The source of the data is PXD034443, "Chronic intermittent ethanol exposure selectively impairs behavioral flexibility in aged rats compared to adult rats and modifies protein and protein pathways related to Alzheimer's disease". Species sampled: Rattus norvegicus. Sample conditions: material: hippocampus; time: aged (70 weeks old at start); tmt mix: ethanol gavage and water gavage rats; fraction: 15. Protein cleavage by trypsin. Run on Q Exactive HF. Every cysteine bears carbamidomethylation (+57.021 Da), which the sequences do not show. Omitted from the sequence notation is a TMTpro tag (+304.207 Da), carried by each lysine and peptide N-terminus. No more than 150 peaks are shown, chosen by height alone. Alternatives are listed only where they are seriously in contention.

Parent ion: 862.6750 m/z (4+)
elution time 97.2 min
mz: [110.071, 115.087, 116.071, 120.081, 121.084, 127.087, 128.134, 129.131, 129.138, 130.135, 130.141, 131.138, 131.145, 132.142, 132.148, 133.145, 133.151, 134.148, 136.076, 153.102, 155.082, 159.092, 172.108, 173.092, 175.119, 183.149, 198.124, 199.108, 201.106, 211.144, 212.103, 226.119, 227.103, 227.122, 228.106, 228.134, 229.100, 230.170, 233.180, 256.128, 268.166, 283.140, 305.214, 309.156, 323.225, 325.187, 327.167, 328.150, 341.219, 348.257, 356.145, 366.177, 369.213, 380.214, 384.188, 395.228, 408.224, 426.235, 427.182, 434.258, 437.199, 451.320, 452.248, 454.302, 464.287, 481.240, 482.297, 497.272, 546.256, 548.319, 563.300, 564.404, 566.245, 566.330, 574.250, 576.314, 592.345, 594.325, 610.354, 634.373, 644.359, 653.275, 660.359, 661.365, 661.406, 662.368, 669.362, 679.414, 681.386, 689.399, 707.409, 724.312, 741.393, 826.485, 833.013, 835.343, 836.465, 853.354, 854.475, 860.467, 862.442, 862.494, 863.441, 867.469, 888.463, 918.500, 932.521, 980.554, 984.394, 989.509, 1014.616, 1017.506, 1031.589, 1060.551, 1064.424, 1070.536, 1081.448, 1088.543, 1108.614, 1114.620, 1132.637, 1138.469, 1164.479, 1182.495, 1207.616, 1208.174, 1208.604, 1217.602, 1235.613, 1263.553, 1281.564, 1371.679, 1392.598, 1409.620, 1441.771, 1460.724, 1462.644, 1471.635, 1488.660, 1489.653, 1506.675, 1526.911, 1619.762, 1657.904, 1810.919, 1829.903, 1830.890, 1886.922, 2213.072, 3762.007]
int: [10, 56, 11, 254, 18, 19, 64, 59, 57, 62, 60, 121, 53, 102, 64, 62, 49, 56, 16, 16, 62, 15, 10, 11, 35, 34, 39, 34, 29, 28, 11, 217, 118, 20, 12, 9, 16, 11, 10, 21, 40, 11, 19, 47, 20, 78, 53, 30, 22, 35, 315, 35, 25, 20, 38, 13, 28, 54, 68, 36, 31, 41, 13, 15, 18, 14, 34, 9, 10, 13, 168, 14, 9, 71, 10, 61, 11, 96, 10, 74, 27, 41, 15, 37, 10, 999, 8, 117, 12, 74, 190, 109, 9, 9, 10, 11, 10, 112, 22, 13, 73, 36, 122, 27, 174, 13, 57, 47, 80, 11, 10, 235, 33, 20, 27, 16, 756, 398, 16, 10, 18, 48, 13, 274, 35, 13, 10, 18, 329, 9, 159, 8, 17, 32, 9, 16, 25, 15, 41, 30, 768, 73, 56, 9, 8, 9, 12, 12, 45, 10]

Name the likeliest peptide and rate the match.
EEVPEEAFPGATGPLLPQVTPMEASEMMR
Reliability: 99%

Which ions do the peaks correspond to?
F immonium at 120.081, F immonium 13C at 121.084, internal PG-CO at 127.087, reporter ion at 128.134, reporter ion at 129.131, reporter ion at 129.138, reporter ion at 130.135, reporter ion at 130.141, reporter ion at 131.138, reporter ion at 131.145, reporter ion at 132.142, reporter ion at 132.148, reporter ion at 133.145, reporter ion at 133.151, reporter ion at 134.148, internal PG at 155.082, internal AT at 173.092, y1 at 175.119, internal PL-CO at 183.149, internal PQ-CO at 198.124, internal TP at 199.108, internal PM-CO at 201.106, internal PL at 211.144, internal PQ at 226.119, internal PE at 227.103, internal PQ 13C at 227.122, internal PE 13C at 228.106, internal QV at 228.134, internal PM at 229.100, internal TGP at 256.128, internal GPL at 268.166, cleaved tag at 305.214, internal PQV at 325.187, internal PGAT at 327.167, internal PEE at 356.145, internal TGPL at 369.213, internal PGATG at 384.188, internal PQVT at 426.235, y7²⁺ at 427.182, b1 at 434.258, y3 at 437.199, internal PGATGP at 481.240, b2 at 563.300, y4 at 566.245, internal PEEAF at 574.250, a3 at 634.373, b3-H2O at 644.359, y5 at 653.275, b3 at 662.368, y6 at 724.312, y7-H2O at 835.343, y7 at 853.354, a5 at 860.467, b5 at 888.463, y8 at 984.394, a6 at 989.509, b6 at 1017.506, a7 at 1060.551, y9-NH3 at 1064.424, b7-H2O at 1070.536, y9 at 1081.448, b7 at 1088.543, y10-H2O at 1164.479, y10 at 1182.495, a8 at 1207.616, b8-H2O at 1217.602, b8 at 1235.613, y11-H2O at 1263.553, y11 at 1281.564, b10-H2O at 1371.679, y12-NH3 at 1392.598, y12 at 1409.620, b11 at 1460.724, y13-H2O at 1488.660, y13-H2O 13C at 1489.653, y13 at 1506.675, y14 at 1619.762, b15-H2O at 1810.919, y16 at 1829.903, y17 at 1886.922, y21 at 2213.072

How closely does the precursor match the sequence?
theoretical_mz=862.6756; error=-0.7 ppm.